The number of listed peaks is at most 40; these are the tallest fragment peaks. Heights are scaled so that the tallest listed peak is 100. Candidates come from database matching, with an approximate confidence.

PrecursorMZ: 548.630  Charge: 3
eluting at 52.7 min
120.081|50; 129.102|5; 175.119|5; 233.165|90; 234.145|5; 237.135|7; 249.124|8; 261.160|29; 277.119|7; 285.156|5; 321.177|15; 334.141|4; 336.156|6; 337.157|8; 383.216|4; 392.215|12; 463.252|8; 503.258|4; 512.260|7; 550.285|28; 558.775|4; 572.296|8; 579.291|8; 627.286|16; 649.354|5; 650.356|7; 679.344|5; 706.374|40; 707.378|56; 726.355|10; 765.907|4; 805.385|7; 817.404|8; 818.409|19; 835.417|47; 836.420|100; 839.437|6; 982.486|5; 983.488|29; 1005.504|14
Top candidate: IGVQLQPQHAPHYR
Reliability: 0.90
Alternatives: none
PTMs: none; Elemental formula: C74H114N24O19; Share of listed intensity explained: 6%; Bonds covered: 4 of 13; Source protein: Possible oxidoreductase (Rv0044c, P71701); Species: Mycobacterium tuberculosis; Observed mass: 1642.868 Da; Residues the ladder does not order: G2-Q6, P7-A10, P11-Y13
Peak identities: 175.12 -> y(1); 572.30 -> y(4); 1005.50 -> y(8); 503.26 -> y(8)++; 765.91 -> y(13)++; 558.78 -> y(9)-NH3++; 679.34 -> y(11)-NH3++
Probable second peptide in the scan: LFEGVSAASSK (2+, m/z 548.29): 234.15 -> y(2); 261.16 -> b(2); 321.18 -> y(3); 392.22 -> y(4); 463.25 -> y(5); 550.29 -> y(6); 649.35 -> y(7); 706.37 -> y(8); 835.42 -> y(9); 982.49 -> y(10)

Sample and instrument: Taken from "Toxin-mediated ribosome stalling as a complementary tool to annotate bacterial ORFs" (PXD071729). Organism of origin: Mycobacterium tuberculosis H37Rv. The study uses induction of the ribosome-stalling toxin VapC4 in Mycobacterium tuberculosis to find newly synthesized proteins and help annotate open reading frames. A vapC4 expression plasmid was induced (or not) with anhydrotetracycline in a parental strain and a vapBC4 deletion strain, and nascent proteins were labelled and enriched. Digestion protease: trypsin. These spectra were measured on Orbitrap Eclipse.